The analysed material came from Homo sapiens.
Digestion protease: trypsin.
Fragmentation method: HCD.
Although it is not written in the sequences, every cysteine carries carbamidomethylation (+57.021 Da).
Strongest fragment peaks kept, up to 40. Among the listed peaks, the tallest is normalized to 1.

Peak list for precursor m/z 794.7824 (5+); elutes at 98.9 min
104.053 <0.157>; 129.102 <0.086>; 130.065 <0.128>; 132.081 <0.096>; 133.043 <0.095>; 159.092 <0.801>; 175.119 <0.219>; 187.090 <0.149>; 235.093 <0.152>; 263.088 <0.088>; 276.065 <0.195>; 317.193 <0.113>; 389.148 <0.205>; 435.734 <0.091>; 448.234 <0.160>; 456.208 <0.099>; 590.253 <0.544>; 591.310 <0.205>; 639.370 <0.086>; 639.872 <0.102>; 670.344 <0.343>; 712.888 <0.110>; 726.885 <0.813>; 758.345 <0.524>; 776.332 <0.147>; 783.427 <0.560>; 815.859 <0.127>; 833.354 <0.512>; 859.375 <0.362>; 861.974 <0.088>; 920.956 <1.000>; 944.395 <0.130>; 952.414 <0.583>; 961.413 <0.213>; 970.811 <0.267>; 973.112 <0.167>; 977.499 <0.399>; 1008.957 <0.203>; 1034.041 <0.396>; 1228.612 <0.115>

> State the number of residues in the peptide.
Its length is 34 residues.

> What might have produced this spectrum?
RIMRPTDVPDTGLLCDLLWSDPDKDVQGWGENDR - 0.99

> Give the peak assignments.
- immonium M, 104.053
- immonium C(cam), 133.043
- immonium W, 159.092
- y1, 175.119
- internal CD, 276.065
- internal LCD, 389.148
- b7²⁺, 435.734
- internal DPDK, 456.208
- y5, 590.253
- b10²⁺, 591.310
- b12²⁺, 670.344
- b13²⁺, 726.885
- y13²⁺, 758.345
- y6, 776.332
- b14²⁺, 783.427
- y14²⁺, 815.859
- y7, 833.354
- y15²⁺, 859.375
- b16²⁺, 920.956
- y8-NH3, 944.395
- y16²⁺, 952.414
- y8, 961.413
- b25³⁺, 970.811
- b17²⁺, 977.499
- y17²⁺, 1008.957
- b18²⁺, 1034.041

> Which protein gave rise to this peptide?
Serine/threonine-protein phosphatase PP1-beta catalytic subunit (PPP1CB, P62140), residues 187 to 220.

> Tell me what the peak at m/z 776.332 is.
Assignment for m/z 776.332: y6, i.e. the last 6 residues (WGENDR), charge 1+.

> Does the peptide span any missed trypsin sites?
Missed cleavages: 2; C-terminal to R1 and K24.